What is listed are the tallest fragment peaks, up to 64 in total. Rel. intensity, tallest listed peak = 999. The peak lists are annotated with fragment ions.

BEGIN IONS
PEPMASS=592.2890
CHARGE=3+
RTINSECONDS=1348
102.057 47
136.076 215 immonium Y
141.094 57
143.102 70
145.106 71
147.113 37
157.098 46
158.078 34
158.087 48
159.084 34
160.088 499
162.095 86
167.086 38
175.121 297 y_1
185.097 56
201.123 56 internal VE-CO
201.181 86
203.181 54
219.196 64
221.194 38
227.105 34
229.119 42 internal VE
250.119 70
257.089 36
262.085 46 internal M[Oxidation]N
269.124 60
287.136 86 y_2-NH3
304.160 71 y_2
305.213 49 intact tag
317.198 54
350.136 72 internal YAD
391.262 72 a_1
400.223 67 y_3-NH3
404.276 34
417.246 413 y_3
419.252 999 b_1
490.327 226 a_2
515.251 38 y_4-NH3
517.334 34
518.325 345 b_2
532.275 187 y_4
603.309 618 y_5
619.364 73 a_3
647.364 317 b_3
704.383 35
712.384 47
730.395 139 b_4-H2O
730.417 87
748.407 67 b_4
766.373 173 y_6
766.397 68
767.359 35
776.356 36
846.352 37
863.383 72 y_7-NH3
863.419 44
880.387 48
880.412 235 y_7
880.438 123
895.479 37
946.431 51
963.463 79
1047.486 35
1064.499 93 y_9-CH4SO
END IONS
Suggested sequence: [iTRAQ8plex]-NVETM[Oxidation]NYADIER [high]
Mods: an iTRAQ 8-plex tag on the N-terminus and oxidation on M5; Calculated monoisotopic mass: 1773.8510 Da; Precursor error: -3.3 ppm; Explained intensity: 67%; Cleavages seen: 11 of 11; From protein: Dihydrolipoyllysine-residue succinyltransferase component of 2-oxoglutarate dehydrogenase complex, mitochondrial (Dlst, Q9D2G2); Residues: 335-346; Organism: Mus musculus; Precursor neutral mass: 1773.845 Da

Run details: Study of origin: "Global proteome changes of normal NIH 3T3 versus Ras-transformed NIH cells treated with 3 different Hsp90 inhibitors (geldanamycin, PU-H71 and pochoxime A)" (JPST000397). Species of origin: Mus musculus. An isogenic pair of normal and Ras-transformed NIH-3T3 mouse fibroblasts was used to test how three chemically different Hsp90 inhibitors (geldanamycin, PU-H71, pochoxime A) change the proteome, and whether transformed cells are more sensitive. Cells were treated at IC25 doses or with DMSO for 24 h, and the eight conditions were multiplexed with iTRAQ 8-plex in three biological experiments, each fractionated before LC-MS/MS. Sample details: material: cultured fibroblast cells; time: 24 h treatment; medium: DMEM with 10% fetal bovine serum; mixed in run: normal NIH-3T3 and Ras-transformed NIH-3T3 cells treated with vehicle (DMSO), geldanamycin, PU-H71 or pochoxime A. The enzyme used for digestion was trypsin. Mass spectrometer used: TripleTOF 5600.